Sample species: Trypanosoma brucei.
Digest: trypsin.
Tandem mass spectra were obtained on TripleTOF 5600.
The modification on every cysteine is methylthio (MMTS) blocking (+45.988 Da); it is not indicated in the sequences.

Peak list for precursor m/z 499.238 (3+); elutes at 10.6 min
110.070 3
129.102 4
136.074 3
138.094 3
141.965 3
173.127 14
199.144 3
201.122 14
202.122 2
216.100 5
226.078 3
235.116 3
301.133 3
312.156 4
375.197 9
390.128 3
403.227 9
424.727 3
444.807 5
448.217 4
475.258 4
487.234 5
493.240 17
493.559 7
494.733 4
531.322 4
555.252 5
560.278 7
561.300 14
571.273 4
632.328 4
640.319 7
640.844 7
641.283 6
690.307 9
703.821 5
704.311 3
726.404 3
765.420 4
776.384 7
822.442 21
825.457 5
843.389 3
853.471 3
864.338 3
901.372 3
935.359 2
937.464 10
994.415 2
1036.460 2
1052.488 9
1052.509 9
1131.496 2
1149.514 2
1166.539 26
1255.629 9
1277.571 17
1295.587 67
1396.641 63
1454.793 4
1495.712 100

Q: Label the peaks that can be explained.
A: 173.127 -> a2; 201.122 -> b2; 202.122 -> y3^2; 312.156 -> b3-H2O; 403.227 -> y3; 493.240 -> precursor-H2O^3; 493.559 -> precursor-NH3^3; 531.322 -> y4; 690.307 -> y12-NH3^2; 765.420 -> y6; 822.442 -> y7; 937.464 -> y8; 1052.509 -> y9; 1149.514 -> y10-NH3; 1166.539 -> y10; 1277.571 -> y11-H2O; 1295.587 -> y11; 1396.641 -> y12

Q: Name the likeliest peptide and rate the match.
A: VTENDDGSFKVER
Match confidence: 99%

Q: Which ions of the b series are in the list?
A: b2.